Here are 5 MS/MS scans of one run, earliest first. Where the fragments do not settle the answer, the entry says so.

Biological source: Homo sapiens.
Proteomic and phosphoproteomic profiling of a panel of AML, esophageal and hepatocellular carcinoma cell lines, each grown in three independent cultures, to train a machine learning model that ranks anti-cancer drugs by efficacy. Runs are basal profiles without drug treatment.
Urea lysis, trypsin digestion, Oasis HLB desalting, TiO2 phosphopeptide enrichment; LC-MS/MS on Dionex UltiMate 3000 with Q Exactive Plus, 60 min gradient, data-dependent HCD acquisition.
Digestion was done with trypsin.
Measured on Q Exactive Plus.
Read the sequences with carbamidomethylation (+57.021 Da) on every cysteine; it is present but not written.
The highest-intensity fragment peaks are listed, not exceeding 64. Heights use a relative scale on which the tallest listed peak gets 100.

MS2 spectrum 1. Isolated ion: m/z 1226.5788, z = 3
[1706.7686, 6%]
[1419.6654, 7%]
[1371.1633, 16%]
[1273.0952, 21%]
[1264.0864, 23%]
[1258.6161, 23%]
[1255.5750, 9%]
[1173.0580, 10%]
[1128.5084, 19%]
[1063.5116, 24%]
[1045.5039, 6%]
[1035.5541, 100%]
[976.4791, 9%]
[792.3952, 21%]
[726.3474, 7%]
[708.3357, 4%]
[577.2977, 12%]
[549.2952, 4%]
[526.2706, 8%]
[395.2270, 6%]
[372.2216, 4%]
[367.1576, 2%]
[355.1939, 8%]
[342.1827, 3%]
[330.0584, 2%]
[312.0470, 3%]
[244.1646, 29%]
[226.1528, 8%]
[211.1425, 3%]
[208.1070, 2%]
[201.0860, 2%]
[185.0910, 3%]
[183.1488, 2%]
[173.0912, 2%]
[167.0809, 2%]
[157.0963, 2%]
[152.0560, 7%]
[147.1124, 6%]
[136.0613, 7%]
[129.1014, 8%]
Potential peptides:
1. EAPSPLMIHSPQMSQFQSLTHQS(ph)PPQQNVQPK [60%]
2. EAPSPLMIHSPQMSQFQS(ph)LTHQSPPQQNVQPK [10%]
3. EAPSPLMIHSPQMSQFQSLT(ph)HQSPPQQNVQPK [10%]
4. EAPSPLMIHSPQMS(ph)QFQSLTHQSPPQQNVQPK [5%]
5. other [15%]
The fragments leave the site open.
Interpreted peaks for the leading candidate:
[1706.7686, 6%] = unassigned
[1419.6654, 7%] = b13+
[1371.1633, 16%] = y24-H3PO4++
[1273.0952, 21%] = b23-H3PO4++
[1264.0864, 23%] = unassigned
[1258.6161, 23%] = unassigned
[1255.5750, 9%] = unassigned
[1173.0580, 10%] = unassigned
[1128.5084, 19%] = unassigned
[1063.5116, 24%] = b10+
[1045.5039, 6%] = b10-H2O+
[1035.5541, 100%] = y9+
[976.4791, 9%] = b9+
[792.3952, 21%] = unassigned
[726.3474, 7%] = b7+
[708.3357, 4%] = b7-H2O+
[577.2977, 12%] = b6-H2O+
[549.2952, 4%] = unassigned
[526.2706, 8%] = int(PSPLM)
[395.2270, 6%] = int(PSPL)
[372.2216, 4%] = y3+
[367.1576, 2%] = b4-H2O+
[355.1939, 8%] = y3-NH3+
[342.1827, 3%] = int(PLM)
[330.0584, 2%] = unassigned
[312.0470, 3%] = unassigned
[244.1646, 29%] = y2+
[226.1528, 8%] = y2-H2O+
[211.1425, 3%] = int(PL)
[208.1070, 2%] = unassigned
[201.0860, 2%] = b2+
[185.0910, 3%] = int(PS)
[183.1488, 2%] = int(PL-CO)
[173.0912, 2%] = a2+
[167.0809, 2%] = int(PS-H2O)
[157.0963, 2%] = int(PS-CO)
[152.0560, 7%] = unassigned
[147.1124, 6%] = y1+
[136.0613, 7%] = unassigned
[129.1014, 8%] = y1-H2O+

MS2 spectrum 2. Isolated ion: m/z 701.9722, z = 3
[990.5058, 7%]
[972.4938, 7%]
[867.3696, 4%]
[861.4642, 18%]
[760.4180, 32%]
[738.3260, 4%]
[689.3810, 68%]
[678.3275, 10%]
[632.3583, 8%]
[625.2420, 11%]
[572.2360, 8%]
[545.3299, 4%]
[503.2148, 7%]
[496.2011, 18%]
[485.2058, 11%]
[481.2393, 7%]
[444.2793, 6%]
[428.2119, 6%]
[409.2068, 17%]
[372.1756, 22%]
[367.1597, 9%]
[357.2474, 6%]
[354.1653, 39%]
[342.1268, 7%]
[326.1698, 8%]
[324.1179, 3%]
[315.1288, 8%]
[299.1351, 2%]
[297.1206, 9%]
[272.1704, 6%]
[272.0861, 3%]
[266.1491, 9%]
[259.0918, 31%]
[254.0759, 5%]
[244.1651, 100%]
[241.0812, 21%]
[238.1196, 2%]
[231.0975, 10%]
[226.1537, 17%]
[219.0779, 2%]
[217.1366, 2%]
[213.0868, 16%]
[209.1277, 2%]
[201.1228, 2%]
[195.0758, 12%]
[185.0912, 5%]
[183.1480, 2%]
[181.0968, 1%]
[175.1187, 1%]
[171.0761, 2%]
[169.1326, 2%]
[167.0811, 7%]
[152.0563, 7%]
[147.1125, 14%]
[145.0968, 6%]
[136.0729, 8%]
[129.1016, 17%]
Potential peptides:
1. EELMSS(ph)DLEETAGSTSIPK [60%]
2. EELMS(ph)SDLEETAGSTSIPK [35%]
The fragments leave the site open.
Interpreted peaks for the leading candidate:
[990.5058, 7%] = y10+
[972.4938, 7%] = y10-H2O+
[867.3696, 4%] = unassigned
[861.4642, 18%] = y9+
[760.4180, 32%] = y8+
[738.3260, 4%] = unassigned
[689.3810, 68%] = y7+
[678.3275, 10%] = unassigned
[632.3583, 8%] = y6+
[625.2420, 11%] = unassigned
[572.2360, 8%] = b5-H2O+
[545.3299, 4%] = y5+
[503.2148, 7%] = b4+
[496.2011, 18%] = unassigned
[485.2058, 11%] = b4-H2O+
[481.2393, 7%] = unassigned
[444.2793, 6%] = y4+
[428.2119, 6%] = unassigned
[409.2068, 17%] = unassigned
[372.1756, 22%] = b3+
[367.1597, 9%] = unassigned
[357.2474, 6%] = y3+
[354.1653, 39%] = b3-H2O+
[342.1268, 7%] = unassigned
[326.1698, 8%] = unassigned
[324.1179, 3%] = unassigned
[315.1288, 8%] = unassigned
[299.1351, 2%] = unassigned
[297.1206, 9%] = unassigned
[272.1704, 6%] = unassigned
[272.0861, 3%] = unassigned
[266.1491, 9%] = unassigned
[259.0918, 31%] = b2+
[254.0759, 5%] = unassigned
[244.1651, 100%] = y2+
[241.0812, 21%] = b2-H2O+
[238.1196, 2%] = unassigned
[231.0975, 10%] = a2+
[226.1537, 17%] = y2-H2O+
[219.0779, 2%] = int(MS)
[217.1366, 2%] = unassigned
[213.0868, 16%] = unassigned
[209.1277, 2%] = unassigned
[201.1228, 2%] = int(SI)
[195.0758, 12%] = unassigned
[185.0912, 5%] = unassigned
[183.1480, 2%] = unassigned
[181.0968, 1%] = unassigned
[175.1187, 1%] = unassigned
[171.0761, 2%] = unassigned
[169.1326, 2%] = unassigned
[167.0811, 7%] = unassigned
[152.0563, 7%] = unassigned
[147.1125, 14%] = y1+
[145.0968, 6%] = unassigned
[136.0729, 8%] = unassigned
[129.1016, 17%] = y1-H2O+

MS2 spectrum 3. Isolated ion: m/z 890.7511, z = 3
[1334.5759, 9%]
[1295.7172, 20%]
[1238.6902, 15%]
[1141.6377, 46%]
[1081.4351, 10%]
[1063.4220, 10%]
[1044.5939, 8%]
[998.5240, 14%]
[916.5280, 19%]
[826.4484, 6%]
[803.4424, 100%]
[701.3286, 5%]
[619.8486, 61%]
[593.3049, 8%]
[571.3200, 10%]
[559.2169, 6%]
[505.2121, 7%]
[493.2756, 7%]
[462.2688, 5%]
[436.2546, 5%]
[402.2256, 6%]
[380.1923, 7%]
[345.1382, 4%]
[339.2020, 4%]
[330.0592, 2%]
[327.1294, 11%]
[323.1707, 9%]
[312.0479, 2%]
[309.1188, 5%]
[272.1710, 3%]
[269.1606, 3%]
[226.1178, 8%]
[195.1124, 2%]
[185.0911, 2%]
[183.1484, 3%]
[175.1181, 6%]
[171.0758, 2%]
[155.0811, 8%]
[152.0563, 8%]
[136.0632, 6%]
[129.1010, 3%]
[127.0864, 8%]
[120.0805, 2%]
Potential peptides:
1. ESQMTPSHGGS(ph)PVGPPQLPIMSSLR [80%]
2. ESQMTPS(ph)HGGSPVGPPQLPIMSSLR [15%]
The fragments leave the site open.
Interpreted peaks for the leading candidate:
[1334.5759, 9%] = b14-H3PO4+
[1295.7172, 20%] = y12+
[1238.6902, 15%] = y11+
[1141.6377, 46%] = y10+
[1081.4351, 10%] = b11-H3PO4+
[1063.4220, 10%] = unassigned
[1044.5939, 8%] = y9+
[998.5240, 14%] = y20-H3PO4++
[916.5280, 19%] = y8+
[826.4484, 6%] = unassigned
[803.4424, 100%] = y7+
[701.3286, 5%] = unassigned
[619.8486, 61%] = y11++
[593.3049, 8%] = y5+
[571.3200, 10%] = y10++
[559.2169, 6%] = b5-H2O+
[505.2121, 7%] = unassigned
[493.2756, 7%] = unassigned
[462.2688, 5%] = y4+
[436.2546, 5%] = int(PPQL)
[402.2256, 6%] = y7++
[380.1923, 7%] = int(GPPQ)
[345.1382, 4%] = b3+
[339.2020, 4%] = int(PQL)
[330.0592, 2%] = unassigned
[327.1294, 11%] = b3-H2O+
[323.1707, 9%] = int(PPQ)
[312.0479, 2%] = unassigned
[309.1188, 5%] = unassigned
[272.1710, 3%] = unassigned
[269.1606, 3%] = unassigned
[226.1178, 8%] = int(PQ)
[195.1124, 2%] = int(PP)
[185.0911, 2%] = int(PS)
[183.1484, 3%] = unassigned
[175.1181, 6%] = y1+
[171.0758, 2%] = unassigned
[155.0811, 8%] = int(GP)
[152.0563, 8%] = unassigned
[136.0632, 6%] = unassigned
[129.1010, 3%] = unassigned
[127.0864, 8%] = int(GP-CO)
[120.0805, 2%] = unassigned

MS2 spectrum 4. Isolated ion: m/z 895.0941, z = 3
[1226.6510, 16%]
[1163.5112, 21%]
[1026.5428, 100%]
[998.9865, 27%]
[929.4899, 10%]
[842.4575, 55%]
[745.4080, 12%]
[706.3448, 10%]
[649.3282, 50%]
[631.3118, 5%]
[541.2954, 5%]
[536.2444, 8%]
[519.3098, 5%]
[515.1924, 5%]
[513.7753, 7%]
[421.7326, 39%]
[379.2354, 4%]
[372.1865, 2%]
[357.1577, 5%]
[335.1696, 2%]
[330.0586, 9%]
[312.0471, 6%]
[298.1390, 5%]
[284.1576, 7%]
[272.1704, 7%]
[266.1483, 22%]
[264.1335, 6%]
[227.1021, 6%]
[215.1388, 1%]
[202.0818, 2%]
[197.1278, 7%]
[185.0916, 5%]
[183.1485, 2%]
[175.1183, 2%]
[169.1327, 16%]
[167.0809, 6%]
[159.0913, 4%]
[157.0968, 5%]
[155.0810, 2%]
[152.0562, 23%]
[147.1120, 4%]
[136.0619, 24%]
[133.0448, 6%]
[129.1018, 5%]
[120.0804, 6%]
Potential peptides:
1. SNS(ph)PPALGPEACPVSLPSPPEASTLK [80%]
2. S(ph)NSPPALGPEACPVSLPSPPEASTLK [10%]
The fragments leave the site open.
Interpreted peaks for the leading candidate:
[1226.6510, 16%] = y12+
[1163.5112, 21%] = b12-H3PO4+
[1026.5428, 100%] = y10+
[998.9865, 27%] = unassigned
[929.4899, 10%] = y9+
[842.4575, 55%] = y8+
[745.4080, 12%] = y7+
[706.3448, 10%] = b8-H3PO4+
[649.3282, 50%] = b7-H3PO4+
[631.3118, 5%] = unassigned
[541.2954, 5%] = unassigned
[536.2444, 8%] = b6-H3PO4+
[519.3098, 5%] = y5+
[515.1924, 5%] = unassigned
[513.7753, 7%] = y10++
[421.7326, 39%] = y8++
[379.2354, 4%] = int(PPAL)
[372.1865, 2%] = unassigned
[357.1577, 5%] = int(CPV)
[335.1696, 2%] = unassigned
[330.0586, 9%] = unassigned
[312.0471, 6%] = unassigned
[298.1390, 5%] = int(PEA)
[284.1576, 7%] = int(PVS)
[272.1704, 7%] = unassigned
[266.1483, 22%] = int(PPA)
[264.1335, 6%] = unassigned
[227.1021, 6%] = int(PE)
[215.1388, 1%] = int(TL)
[202.0818, 2%] = b2+
[197.1278, 7%] = int(PV)
[185.0916, 5%] = int(PS)
[183.1485, 2%] = unassigned
[175.1183, 2%] = unassigned
[169.1327, 16%] = int(PV-CO)
[167.0809, 6%] = int(PS-H2O)
[159.0913, 4%] = unassigned
[157.0968, 5%] = int(PS-CO)
[155.0810, 2%] = int(GP)
[152.0562, 23%] = unassigned
[147.1120, 4%] = y1+
[136.0619, 24%] = unassigned
[133.0448, 6%] = unassigned
[129.1018, 5%] = y1-H2O+
[120.0804, 6%] = unassigned

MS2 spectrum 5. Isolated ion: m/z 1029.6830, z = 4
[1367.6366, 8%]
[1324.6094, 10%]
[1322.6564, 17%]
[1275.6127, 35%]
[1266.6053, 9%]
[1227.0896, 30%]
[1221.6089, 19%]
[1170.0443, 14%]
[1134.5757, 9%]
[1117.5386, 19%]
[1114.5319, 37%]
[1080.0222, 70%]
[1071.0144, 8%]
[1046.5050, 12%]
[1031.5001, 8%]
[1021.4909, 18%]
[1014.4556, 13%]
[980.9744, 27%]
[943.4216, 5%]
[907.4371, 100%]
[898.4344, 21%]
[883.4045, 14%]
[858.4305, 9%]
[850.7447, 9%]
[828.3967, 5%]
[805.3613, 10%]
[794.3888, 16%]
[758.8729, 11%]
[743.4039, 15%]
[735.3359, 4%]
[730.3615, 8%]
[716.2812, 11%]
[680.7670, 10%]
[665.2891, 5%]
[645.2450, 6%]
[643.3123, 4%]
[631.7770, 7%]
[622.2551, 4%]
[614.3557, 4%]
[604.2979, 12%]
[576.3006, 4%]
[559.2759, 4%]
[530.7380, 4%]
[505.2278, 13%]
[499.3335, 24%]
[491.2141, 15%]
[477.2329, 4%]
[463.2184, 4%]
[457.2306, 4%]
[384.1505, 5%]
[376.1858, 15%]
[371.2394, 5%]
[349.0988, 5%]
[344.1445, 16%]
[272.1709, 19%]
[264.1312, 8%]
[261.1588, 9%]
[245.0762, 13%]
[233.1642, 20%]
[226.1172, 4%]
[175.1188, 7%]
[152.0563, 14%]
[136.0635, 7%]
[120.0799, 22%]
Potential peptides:
1. IFDEVMGCFSDS(ph)PPQS(ph)PTFPEAGHTSLYDEDKVPR [75%]
2. IFDEVMGCFS(ph)DSPPQS(ph)PTFPEAGHTSLYDEDKVPR [25%]
The fragments leave the site open.
Interpreted peaks for the leading candidate:
[1367.6366, 8%] = unassigned
[1324.6094, 10%] = y23++
[1322.6564, 17%] = y11+
[1275.6127, 35%] = y23-H3PO4++
[1266.6053, 9%] = unassigned
[1227.0896, 30%] = y22-H3PO4++
[1221.6089, 19%] = y10+
[1170.0443, 14%] = unassigned
[1134.5757, 9%] = y9+
[1117.5386, 19%] = unassigned
[1114.5319, 37%] = y20-H3PO4++
[1080.0222, 70%] = y19++
[1071.0144, 8%] = y19-H2O++
[1046.5050, 12%] = unassigned
[1031.5001, 8%] = y18++
[1021.4909, 18%] = y8+
[1014.4556, 13%] = unassigned
[980.9744, 27%] = y17++
[943.4216, 5%] = unassigned
[907.4371, 100%] = y16++
[898.4344, 21%] = y16-H2O++
[883.4045, 14%] = y23+++
[858.4305, 9%] = y7+
[850.7447, 9%] = unassigned
[828.3967, 5%] = unassigned
[805.3613, 10%] = unassigned
[794.3888, 16%] = y14++
[758.8729, 11%] = y13++
[743.4039, 15%] = y6+
[735.3359, 4%] = b6+
[730.3615, 8%] = y12++
[716.2812, 11%] = unassigned
[680.7670, 10%] = unassigned
[665.2891, 5%] = unassigned
[645.2450, 6%] = unassigned
[643.3123, 4%] = int(PTFPEA)
[631.7770, 7%] = unassigned
[622.2551, 4%] = unassigned
[614.3557, 4%] = y5+
[604.2979, 12%] = b5+
[576.3006, 4%] = a5+
[559.2759, 4%] = y9-NH3++
[530.7380, 4%] = unassigned
[505.2278, 13%] = b4+
[499.3335, 24%] = y4+
[491.2141, 15%] = int(FDEV)
[477.2329, 4%] = a4+
[463.2184, 4%] = unassigned
[457.2306, 4%] = unassigned
[384.1505, 5%] = unassigned
[376.1858, 15%] = b3+
[371.2394, 5%] = y3+
[349.0988, 5%] = int(MGC)
[344.1445, 16%] = int(DEV)
[272.1709, 19%] = y2+
[264.1312, 8%] = unassigned
[261.1588, 9%] = b2+
[245.0762, 13%] = int(DE)
[233.1642, 20%] = a2+
[226.1172, 4%] = int(PQ)
[175.1188, 7%] = y1+
[152.0563, 14%] = unassigned
[136.0635, 7%] = unassigned
[120.0799, 22%] = imm F